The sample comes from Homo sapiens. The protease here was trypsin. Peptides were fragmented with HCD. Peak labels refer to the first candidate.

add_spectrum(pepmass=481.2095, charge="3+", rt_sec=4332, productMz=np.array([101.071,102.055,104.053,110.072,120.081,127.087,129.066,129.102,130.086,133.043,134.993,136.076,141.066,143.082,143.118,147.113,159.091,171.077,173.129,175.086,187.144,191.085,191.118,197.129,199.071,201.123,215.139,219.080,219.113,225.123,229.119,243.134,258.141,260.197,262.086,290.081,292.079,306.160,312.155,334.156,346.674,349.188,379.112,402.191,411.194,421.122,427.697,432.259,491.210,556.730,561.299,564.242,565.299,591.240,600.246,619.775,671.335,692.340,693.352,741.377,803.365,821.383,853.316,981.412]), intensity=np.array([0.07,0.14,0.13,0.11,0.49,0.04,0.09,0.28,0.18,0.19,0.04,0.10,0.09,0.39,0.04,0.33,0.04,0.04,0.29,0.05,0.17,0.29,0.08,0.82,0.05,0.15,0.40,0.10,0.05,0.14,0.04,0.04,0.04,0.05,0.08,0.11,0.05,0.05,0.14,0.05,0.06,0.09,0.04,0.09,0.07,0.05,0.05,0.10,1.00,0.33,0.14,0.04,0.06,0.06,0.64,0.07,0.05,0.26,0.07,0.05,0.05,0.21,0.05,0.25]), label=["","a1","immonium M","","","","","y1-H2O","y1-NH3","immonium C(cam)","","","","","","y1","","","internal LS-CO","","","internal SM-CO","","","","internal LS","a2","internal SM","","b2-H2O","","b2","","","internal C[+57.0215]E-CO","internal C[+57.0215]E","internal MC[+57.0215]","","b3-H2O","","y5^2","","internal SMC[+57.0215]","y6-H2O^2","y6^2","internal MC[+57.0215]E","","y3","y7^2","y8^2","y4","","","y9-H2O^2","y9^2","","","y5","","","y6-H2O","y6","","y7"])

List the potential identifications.
ELSMC[+57.0215]EMEREK
Reliability: 99%